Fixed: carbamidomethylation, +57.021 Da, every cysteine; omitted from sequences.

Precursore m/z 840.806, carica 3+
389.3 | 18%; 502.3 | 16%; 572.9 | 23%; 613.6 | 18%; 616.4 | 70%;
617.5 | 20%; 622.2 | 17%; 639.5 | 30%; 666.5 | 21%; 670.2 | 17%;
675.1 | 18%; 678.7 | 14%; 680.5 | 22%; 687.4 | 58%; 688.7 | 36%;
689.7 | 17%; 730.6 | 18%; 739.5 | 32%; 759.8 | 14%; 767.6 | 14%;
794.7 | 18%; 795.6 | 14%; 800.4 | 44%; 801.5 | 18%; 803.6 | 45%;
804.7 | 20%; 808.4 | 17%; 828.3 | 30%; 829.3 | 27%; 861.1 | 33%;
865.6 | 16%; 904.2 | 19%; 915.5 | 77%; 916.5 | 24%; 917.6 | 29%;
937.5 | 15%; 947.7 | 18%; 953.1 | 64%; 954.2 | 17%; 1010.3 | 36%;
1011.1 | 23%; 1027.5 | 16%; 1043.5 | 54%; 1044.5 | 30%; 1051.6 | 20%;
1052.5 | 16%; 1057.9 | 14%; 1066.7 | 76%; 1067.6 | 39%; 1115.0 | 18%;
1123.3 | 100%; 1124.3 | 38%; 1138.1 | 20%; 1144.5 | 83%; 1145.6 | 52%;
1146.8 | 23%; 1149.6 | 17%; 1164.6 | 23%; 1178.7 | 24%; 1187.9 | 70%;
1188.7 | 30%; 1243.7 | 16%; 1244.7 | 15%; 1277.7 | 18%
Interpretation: VKPNNVIENGVLVTQDIANILEK 99%
Chemical formula: C111H190N30O36
Explained intensity: 66%
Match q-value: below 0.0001
Precursor neutral mass: 2519.396 Da
Order not fixed by the main ion series: V1-V11
Peaks accounted for: 389.3 (y3) | 502.3 (y4) | 572.9 (y10²⁺) | 616.4 (y5) | 617.5 (y5 M+1) | 622.2 (y11²⁺) | 639.5 (b12²⁺) | 687.4 (y6) | 688.7 (b13²⁺) | 730.6 (b14-H2O²⁺) | 739.5 (b14²⁺) | 800.4 (y7) | 801.5 (y7 M+1) | 803.6 (b15²⁺) | 861.1 (b16²⁺) | 915.5 (y8) | 916.5 (y8 M+1) | 917.6 (b17²⁺) | 953.1 (b18²⁺) | 1010.3 (b19²⁺) | 1043.5 (y9) | 1044.5 (y9 M+1) | 1066.7 (b20²⁺) | 1123.3 (b21²⁺) | 1144.5 (y10) | 1145.6 (y10 M+1) | 1164.6 (b11) | 1178.7 (b22-H2O²⁺) | 1187.9 (b22²⁺) | 1243.7 (y11) | 1244.7 (y11 M+1) | 1277.7 (b12)

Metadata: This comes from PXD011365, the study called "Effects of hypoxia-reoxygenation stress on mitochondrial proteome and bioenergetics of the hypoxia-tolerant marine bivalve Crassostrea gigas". In terms of species, the sample is from Magallana gigas. Conditions of this sample: material: gill mitochondria; extract: phosphoprotein-enriched mitochondrial proteins. Digestion of the proteins employed trypsin. Fragmentation: CID. Fragment m/z values are accurate only to about 0.5.